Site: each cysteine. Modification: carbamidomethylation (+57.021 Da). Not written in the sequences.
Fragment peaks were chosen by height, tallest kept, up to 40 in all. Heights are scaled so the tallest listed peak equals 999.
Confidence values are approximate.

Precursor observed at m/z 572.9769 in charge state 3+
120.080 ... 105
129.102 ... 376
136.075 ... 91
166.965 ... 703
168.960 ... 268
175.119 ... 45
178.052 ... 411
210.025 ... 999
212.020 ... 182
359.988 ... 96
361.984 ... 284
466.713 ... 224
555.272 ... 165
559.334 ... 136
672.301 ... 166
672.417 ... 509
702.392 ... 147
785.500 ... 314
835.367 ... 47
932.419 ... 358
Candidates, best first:
1) ARFLALLPYTDSHGR	highly likely, 90%
Calculated monoisotopic mass: 1715.9107 Da; Mass error: -1.1 ppm; Matched intensity: 35%; From protein: Small ribosomal subunit protein bS18 (rpsR, Q88DE9); Residues: 62-76; Organism: Pseudomonas putida; Residues the ladder does not order: A1-A5, T10-G14
Matched peaks:
120.08  imm F
136.08  imm Y
175.12  y1
466.71  y8++
559.33  b5
672.30  y6
672.42  b6
785.50  b7
835.37  y7
932.42  y8

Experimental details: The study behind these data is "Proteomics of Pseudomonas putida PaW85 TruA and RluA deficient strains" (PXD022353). The biological material was derived from Pseudomonas putida KT2440. Recorded for this sample: strain: PaW85 (KT2440 isogenic); material: whole cells; genotype: truA deletion; medium: M9 glucose + casamino acids; time: mid-log phase. The proteins underwent trypsin digestion. Instrument: LTQ Orbitrap XL.